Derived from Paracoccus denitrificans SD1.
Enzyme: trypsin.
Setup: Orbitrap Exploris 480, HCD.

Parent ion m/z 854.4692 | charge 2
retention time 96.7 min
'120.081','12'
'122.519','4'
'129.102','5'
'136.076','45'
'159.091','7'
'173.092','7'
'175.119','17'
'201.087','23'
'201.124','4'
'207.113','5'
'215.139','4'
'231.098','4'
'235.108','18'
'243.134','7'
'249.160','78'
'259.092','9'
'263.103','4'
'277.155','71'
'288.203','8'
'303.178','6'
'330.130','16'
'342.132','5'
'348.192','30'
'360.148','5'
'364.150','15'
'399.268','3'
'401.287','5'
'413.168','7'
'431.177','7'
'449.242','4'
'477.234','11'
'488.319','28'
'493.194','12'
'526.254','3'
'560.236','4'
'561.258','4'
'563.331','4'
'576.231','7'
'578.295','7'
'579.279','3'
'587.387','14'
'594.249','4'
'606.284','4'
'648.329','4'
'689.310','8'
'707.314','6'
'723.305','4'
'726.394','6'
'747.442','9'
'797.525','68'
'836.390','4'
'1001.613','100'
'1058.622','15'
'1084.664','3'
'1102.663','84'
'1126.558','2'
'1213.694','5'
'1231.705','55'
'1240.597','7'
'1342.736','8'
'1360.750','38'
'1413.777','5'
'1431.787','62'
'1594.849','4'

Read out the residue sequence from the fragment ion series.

Given a precursor m/z of 854.4692 and a charge of 2+, the neutral mass equals 1706.924 Da.

Take water plus a proton (19.018) as the start and read the y series from the C-terminus:
y1 175.119: +156.101 = R
y2 288.203: +113.084 = L/I
y3 401.287: +113.084 = L/I
y4 488.319: +87.032 = S
y5 587.387: +99.068 = V
y7 797.525: +210.138 = a gap that could be L/I + P
y9 1001.613: +204.088 = a gap that could be F + G
y10 1102.663: +101.050 = T
y11 1231.705: +129.042 = E
y12 1360.750: +129.045 = E
y13 1431.787: +71.037 = A
y14 1594.849: +163.062 = Y
From the last y ion to the whole peptide (MH+): 113.08 = L/I

Reading the b ions from the N-terminus, with a proton (1.007) as the start:
b2 277.155: +276.148 = a gap that could be L/I + Y
b3 348.192: +71.037 = A
b4 477.234: +129.042 = E

The steps fix LYAEET[204.088 Da][210.138 Da]VSLLR, where a mass stands for residues that they leave open. L = Leu or Ile.

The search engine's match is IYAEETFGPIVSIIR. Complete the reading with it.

204.088: FG, 204.090 by calculation
210.138: PI, 210.137 by calculation
Total: 1706.924 Da calculated, 1706.924 Da from the precursor.

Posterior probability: 99%
Peaks accounted for: immonium F 120.081, immonium Y 136.076, internal-AE-CO 173.092, y1 175.119, internal-AE 201.087, internal-SI 201.124, internal-YA-CO 207.113, internal-ET 231.098, internal-YA 235.108, a2 249.160, internal-EE 259.092, b2 277.155, y2 288.203, internal-AEE 330.130, b3 348.192, internal-YAE 364.150, y7^2 399.268, y3 401.287, internal-AEET 431.177, a4 449.242, b4 477.234, y4 488.319, internal-YAEE 493.194, y5 587.387, b6-H2O 689.310, y7 797.525, b7-H2O 836.390, y9 1001.613, y10 1102.663, y11-H2O 1213.694, y11 1231.705, y12-H2O 1342.736, y12 1360.750, y13-H2O 1413.777, y13 1431.787, y14 1594.849